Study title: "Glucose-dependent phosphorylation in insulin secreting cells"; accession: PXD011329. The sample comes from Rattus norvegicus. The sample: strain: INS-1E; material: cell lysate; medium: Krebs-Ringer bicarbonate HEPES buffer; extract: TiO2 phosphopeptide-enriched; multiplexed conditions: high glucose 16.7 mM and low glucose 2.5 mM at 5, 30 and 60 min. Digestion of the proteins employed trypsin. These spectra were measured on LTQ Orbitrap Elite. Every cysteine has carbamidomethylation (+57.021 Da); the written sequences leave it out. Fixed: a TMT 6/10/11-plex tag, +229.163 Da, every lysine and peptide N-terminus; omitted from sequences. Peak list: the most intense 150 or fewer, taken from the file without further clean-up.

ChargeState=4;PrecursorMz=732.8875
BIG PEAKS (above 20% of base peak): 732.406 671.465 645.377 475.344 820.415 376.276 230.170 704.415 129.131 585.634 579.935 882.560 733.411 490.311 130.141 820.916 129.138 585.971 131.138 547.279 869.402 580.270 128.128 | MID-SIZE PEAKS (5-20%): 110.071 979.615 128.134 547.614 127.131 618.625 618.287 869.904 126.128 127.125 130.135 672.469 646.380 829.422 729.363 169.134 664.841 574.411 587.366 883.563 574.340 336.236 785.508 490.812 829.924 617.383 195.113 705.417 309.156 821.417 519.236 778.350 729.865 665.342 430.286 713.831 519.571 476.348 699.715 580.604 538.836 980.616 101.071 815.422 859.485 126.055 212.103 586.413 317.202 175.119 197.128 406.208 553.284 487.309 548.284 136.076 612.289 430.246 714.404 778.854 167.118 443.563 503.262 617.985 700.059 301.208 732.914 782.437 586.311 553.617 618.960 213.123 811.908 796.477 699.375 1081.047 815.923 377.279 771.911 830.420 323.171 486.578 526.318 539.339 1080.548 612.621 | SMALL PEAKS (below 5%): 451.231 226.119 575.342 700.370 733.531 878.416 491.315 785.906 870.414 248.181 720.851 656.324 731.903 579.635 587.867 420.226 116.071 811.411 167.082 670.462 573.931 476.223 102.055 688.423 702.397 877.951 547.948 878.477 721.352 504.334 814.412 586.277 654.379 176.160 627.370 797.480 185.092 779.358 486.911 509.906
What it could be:
* SGIRTDS[Phospho]REDEISPPPPNPVVK, 98%
Mods: phosphorylation on S7; Chemical formula: C118[13C]8H209N32[15N]2O43P; Monoisotopic mass: 2927.5159 Da; Explained intensity: 53%; Bonds covered: 14 of 21; From protein: cAMP-dependent protein kinase type I-alpha regulatory subunit (Prkar1a, P09456); Location: 71-92; Species: Rattus norvegicus; Observed mass: 2927.521 Da; Order not fixed by the main ion series: G2-I3, R4-D6, S7-D10, I12-S13
Ion assignments:
* 102.055 = imm. E
* 126.128 = reporter ion
* 127.125 = reporter ion
* 127.131 = reporter ion
* 128.128 = reporter ion
* 128.134 = reporter ion
* 129.131 = reporter ion
* 129.138 = reporter ion
* 130.135 = reporter ion
* 130.141 = reporter ion
* 131.138 = reporter ion
* 167.082 = internal-SP-H2O
* 167.118 = internal-PP-CO
* 169.134 = internal-PV-CO
* 185.092 = internal-SP
* 195.113 = internal-PP
* 197.128 = internal-PV
* 212.103 = internal-PN
* 230.170 = whole tag
* 309.156 = internal-PPN
* 317.202 = b1
* 336.236 = y4^2+
* 376.276 = y1
* 377.279 = y1 isotope
* 406.208 = internal-PPPN
* 430.246 = b6^2+
* 475.344 = y2
* 476.223 = b10^3+
* 476.348 = y2 isotope
* 487.309 = b3
* 490.311 = y7^2+
* 490.812 = y7^2+ isotope
* 491.315 = y7^2+ 2nd isotope
* 503.262 = internal-PPPPN
* 519.236 = b11^3+
* 519.571 = b11^3+ isotope
* 538.836 = y8^2+
* 539.339 = y8^2+ isotope
* 574.411 = y3
* 587.366 = y9^2+
* 587.867 = y9^2+ isotope
* 618.287 = b14^3+
* 618.625 = b14^3+ isotope
* 618.960 = b14^3+ 2nd isotope
* 664.841 = b10-H3PO4^2+
* 665.342 = b10-H3PO4^2+ isotope
* 671.465 = y4
* 672.469 = y4 isotope
* 713.831 = b10^2+
* 729.363 = b11-H3PO4^2+
* 729.865 = b11-H3PO4^2+ isotope
* 778.350 = b11^2+
* 778.854 = b11^2+ isotope
* 779.358 = b11^2+ 2nd isotope
* 785.508 = y5
* 785.906 = b12-H3PO4^2+
* 829.422 = b13-H3PO4^2+
* 829.924 = b13-H3PO4^2+ isotope
* 830.420 = b13-H3PO4^2+ 2nd isotope
* 859.485 = b6
* 869.402 = b13-H2O^2+
* 869.904 = b13-H2O^2+ isotope
* 877.951 = b14-H3PO4^2+
* 878.416 = b13^2+
* 882.560 = y6
* 883.563 = y6 isotope
* 979.615 = y7
* 980.616 = y7 isotope
* 1080.548 = b18-H3PO4^2+
* 1081.047 = b18-H3PO4^2+ isotope